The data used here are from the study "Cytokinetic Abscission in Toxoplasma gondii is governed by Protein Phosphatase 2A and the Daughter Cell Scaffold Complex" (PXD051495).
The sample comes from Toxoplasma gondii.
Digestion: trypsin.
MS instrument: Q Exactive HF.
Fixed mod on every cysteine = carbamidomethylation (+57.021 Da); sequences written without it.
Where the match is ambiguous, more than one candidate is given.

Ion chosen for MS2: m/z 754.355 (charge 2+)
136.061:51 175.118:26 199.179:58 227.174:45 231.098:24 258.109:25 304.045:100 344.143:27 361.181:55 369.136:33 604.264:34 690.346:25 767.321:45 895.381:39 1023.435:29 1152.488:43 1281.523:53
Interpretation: LLEEQQYQDGER (prob. 0.99)
Molecular formula: C63H98N18O25 | Intensity explained: 60% | Bond coverage: 8 of 11 | Source protein: Beta'-coat protein (TGME49_235020, S8GEA9) | Protein positions: 377-388
Ion assignments:
175.12 y1
199.18 a2
227.17 b2
361.18 y3
604.26 y5
767.32 y6
895.38 y7
1023.44 y8
1152.49 y9
1281.52 y10